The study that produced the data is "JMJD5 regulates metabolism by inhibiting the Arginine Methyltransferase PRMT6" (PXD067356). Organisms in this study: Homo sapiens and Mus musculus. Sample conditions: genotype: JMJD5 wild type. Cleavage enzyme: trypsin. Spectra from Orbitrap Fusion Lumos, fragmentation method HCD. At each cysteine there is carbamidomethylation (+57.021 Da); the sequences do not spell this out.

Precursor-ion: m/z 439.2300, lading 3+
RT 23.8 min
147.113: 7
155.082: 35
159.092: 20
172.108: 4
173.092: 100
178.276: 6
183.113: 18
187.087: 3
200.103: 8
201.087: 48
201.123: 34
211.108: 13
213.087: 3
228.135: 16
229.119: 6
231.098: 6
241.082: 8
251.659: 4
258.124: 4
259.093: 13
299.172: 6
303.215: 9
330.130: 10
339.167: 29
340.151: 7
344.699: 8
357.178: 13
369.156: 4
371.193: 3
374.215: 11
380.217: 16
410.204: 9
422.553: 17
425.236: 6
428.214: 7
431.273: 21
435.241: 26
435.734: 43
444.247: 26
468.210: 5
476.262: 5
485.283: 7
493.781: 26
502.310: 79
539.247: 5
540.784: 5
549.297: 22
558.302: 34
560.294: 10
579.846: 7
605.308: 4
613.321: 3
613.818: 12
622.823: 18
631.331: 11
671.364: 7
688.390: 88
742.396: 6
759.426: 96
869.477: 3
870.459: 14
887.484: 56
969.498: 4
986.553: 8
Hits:
1) AEEVQAWAQRK (0.99)
Modifications: none
Elemental formula: C57H90N18O18
Monoisotopic mass: 1314.6680 Da
Error: +0.1 ppm
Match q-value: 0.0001
Protein: Small ribosomal subunit protein mS26 (MRPS26, Q9BYN8)
Position in protein: 143-153
Taxon: Homo sapiens
Residues the ladder does not order: none
Assignments:
a2	173.09
y6	759.43
y5	688.39
y4	502.31
y7	887.48
b2	201.09
y7-NH3 2+	435.73
y9 2+	558.30
int(EV-CO)	201.12
int(EVQ-H2O)	339.17
y7 2+	444.25
y8 2+	493.78
y9-H2O 2+	549.30
y3	431.27
imm. W	159.09
y10 2+	622.82
int(VQ)	228.14
y6 2+	380.22
y7-NH3	870.46
int(EV-H2O)	211.11
int(EVQ)	357.18
int(EE)	259.09
y10-H2O 2+	613.82
b3	330.13
y2	303.22
y5 2+	344.70
int(EE-H2O)	241.08
int(QA)	200.10
y8	986.55
y1	147.11
int(EVQA)	428.21
y5-NH3	671.36
y4-NH3	485.28
int(EV)	229.12
y6-NH3	742.40
int(VQA)	299.17
int(EE-CO)	231.10
b5-H2O	539.25
int(AW)	258.12
int(QA-CO)	172.11
y4 2+	251.66